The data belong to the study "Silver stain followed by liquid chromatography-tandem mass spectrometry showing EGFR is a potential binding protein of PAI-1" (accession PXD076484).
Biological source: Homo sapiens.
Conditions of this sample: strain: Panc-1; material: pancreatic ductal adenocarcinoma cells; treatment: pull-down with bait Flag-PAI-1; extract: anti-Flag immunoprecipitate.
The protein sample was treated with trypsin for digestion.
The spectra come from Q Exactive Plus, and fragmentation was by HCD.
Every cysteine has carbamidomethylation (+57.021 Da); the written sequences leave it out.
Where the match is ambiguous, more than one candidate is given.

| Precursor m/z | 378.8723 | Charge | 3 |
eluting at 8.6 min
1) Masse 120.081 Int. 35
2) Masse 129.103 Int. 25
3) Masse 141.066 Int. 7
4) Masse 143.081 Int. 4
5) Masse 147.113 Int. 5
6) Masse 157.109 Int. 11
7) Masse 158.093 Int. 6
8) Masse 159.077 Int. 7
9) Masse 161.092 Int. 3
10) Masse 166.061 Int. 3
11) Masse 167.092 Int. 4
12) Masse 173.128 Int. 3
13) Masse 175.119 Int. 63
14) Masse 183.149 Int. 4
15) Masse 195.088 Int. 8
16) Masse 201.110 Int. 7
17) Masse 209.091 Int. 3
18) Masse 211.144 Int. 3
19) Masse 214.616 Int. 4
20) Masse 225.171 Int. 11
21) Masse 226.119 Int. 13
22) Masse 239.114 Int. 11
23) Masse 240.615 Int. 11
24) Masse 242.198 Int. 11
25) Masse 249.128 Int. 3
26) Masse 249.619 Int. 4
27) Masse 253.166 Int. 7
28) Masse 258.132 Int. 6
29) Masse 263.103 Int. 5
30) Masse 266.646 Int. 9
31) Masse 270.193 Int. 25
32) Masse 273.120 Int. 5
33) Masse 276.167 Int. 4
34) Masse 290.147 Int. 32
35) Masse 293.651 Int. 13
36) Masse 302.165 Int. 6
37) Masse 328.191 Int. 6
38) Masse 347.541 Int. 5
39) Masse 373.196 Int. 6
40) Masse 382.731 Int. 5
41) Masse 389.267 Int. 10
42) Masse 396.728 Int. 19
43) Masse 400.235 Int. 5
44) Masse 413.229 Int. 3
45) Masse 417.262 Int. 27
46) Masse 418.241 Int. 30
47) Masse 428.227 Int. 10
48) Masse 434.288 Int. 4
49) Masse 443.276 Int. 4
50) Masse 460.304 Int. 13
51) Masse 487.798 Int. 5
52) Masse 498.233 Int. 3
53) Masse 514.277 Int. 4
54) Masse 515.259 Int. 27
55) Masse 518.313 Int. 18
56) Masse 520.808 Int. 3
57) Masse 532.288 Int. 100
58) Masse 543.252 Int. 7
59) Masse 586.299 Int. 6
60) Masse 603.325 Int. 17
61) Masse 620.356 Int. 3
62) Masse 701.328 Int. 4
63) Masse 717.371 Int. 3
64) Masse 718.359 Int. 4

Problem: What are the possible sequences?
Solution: RLFDANKDR (near certain)

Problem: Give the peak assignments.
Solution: {"120.081": "immonium F", "157.109": "y1-H2O", "158.093": "y1-NH3", "175.119": "y1", "201.110": "y3-NH3^2", "242.198": "a2", "253.166": "b2-NH3", "258.132": "b4-NH3^2", "263.103": "FD internal", "266.646": "b4^2", "270.193": "b2", "273.120": "y2-NH3", "290.147": "y2", "293.651": "b5-NH3^2", "302.165": "b5^2", "373.196": "parent-NH3^3", "389.267": "a3", "400.235": "b3-NH3", "417.262": "b3", "418.241": "y3", "514.277": "b4-H2O", "515.259": "b4-NH3", "532.288": "b4", "586.299": "b5-NH3", "603.325": "b5", "701.328": "y6-NH3", "717.371": "b6"}